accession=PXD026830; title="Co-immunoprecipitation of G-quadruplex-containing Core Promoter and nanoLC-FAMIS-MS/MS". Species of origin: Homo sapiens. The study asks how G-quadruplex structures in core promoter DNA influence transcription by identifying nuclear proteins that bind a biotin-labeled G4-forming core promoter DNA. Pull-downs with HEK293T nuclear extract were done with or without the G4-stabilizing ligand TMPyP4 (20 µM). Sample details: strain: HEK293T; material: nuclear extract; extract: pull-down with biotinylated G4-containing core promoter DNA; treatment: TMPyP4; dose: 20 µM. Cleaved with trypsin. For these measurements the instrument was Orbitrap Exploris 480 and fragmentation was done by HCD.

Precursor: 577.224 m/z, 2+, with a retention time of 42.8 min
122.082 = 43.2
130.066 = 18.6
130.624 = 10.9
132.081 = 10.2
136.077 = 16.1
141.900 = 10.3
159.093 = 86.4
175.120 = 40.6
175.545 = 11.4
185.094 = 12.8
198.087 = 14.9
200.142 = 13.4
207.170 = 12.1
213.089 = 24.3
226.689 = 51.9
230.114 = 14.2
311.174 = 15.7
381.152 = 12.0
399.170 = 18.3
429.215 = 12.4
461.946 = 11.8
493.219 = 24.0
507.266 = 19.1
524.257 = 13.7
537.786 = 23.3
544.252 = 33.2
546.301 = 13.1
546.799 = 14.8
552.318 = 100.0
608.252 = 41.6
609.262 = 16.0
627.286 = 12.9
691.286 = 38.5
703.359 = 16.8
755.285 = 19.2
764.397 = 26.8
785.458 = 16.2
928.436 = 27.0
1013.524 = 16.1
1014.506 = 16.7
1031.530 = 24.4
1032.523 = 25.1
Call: [Gln->pyro-Glu]-QTWM[Oxidation]DNM[Oxidation]GR (99%)
Modified residues: cyclisation to pyroglutamate on the N-terminus, oxidation on M4 and oxidation on M7
Theoretical neutral mass: 1152.4328 Da
Source protein: DNA topoisomerase 2-alpha (TOP2A, P11388)
Protein's organism: Homo sapiens
Peak identities: 159.093 (imm. W); 175.120 (y1); 185.094 (a2); 213.089 (b2); 381.152 (b3-H2O); 399.170 (b3); 493.219 (y4); 544.252 (y5-CH4SO); 608.252 (y5); 691.286 (y6-CH4SO); 755.285 (y6)